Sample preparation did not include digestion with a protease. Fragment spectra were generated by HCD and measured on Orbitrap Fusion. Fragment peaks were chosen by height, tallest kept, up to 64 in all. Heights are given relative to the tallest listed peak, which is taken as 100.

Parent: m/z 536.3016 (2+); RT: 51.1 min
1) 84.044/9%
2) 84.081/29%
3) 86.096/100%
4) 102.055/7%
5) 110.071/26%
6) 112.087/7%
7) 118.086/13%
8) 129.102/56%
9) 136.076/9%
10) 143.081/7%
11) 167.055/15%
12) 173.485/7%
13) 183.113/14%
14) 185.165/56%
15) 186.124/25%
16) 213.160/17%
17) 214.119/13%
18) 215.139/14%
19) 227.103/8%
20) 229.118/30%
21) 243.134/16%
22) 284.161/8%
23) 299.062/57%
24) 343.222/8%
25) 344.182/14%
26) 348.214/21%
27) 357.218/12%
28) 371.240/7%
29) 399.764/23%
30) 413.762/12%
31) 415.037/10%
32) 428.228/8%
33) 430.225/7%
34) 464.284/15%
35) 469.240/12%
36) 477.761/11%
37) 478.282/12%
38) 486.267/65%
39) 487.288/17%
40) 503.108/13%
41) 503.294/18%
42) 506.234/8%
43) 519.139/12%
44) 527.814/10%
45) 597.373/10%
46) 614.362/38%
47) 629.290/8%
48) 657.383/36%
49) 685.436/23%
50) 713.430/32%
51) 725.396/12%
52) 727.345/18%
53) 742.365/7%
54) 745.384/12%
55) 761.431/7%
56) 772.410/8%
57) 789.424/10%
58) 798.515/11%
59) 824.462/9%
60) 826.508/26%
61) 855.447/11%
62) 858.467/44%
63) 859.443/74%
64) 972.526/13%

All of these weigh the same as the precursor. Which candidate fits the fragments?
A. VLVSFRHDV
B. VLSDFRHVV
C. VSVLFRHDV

VLSDFRHVV, choice B. Matched b and y fragment ions: 6 for A, 10 for B and 3 for C.

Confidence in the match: 99%
Matched peaks:
* 86.096 = immonium L/I
* 110.071 = immonium H
* 112.087 = immonium R-NH3
* 118.086 = y1
* 185.165 = a2
* 213.160 = b2
* 428.228 = b7^2
* 430.225 = y7^2
* 477.761 = b8^2
* 506.234 = int SDFR
* 657.383 = y5
* 772.410 = y6
* 855.447 = b7
* 859.443 = y7
* 972.526 = y8